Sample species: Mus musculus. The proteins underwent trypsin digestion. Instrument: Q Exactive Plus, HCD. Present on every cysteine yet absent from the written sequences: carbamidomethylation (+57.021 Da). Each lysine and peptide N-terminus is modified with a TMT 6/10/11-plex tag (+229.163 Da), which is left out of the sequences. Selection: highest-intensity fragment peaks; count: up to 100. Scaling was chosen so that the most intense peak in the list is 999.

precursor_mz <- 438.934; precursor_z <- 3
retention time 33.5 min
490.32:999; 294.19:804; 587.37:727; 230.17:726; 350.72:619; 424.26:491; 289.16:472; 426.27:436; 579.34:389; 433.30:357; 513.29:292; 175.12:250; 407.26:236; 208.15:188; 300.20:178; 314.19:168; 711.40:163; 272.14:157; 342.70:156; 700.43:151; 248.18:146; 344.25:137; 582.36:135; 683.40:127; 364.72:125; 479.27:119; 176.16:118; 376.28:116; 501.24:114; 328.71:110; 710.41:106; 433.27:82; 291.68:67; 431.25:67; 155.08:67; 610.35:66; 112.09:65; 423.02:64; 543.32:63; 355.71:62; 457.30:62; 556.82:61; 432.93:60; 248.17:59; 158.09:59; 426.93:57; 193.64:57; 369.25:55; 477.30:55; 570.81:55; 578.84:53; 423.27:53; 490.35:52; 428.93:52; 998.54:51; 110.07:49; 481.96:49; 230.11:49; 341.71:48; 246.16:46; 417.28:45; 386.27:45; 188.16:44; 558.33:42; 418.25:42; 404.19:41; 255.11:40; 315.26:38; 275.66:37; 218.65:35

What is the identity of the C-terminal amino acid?
The residue is lysine (K).

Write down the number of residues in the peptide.
9 amino acid residues.

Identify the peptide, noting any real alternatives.
RGPSTPGGK (98%)

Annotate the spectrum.
- imm(R-NH3), 112.09
- b1^2+, 193.64
- tag ion, 230.17
- y4^2+, 294.19
- b4^2+, 314.19
- b5-H2O^2+, 355.71
- b5^2+, 364.72
- y1, 376.28
- b1, 386.27
- b2-NH3, 426.27
- parent-H2O^3+, 432.93
- parent-H2O^3+ 13C, 433.27
- y2, 433.30
- y3, 490.32
- y4, 587.37
- b4-NH3, 610.35
- b5-H2O, 710.41
- b5-NH3, 711.40

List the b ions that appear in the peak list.
b1, b4 and b5.

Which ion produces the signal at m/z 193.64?
m/z 193.64 is identified as b1^2+, representing the first residue (R), charge 2+.

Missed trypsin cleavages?
Yes, 1; the enzyme did not cut after R1.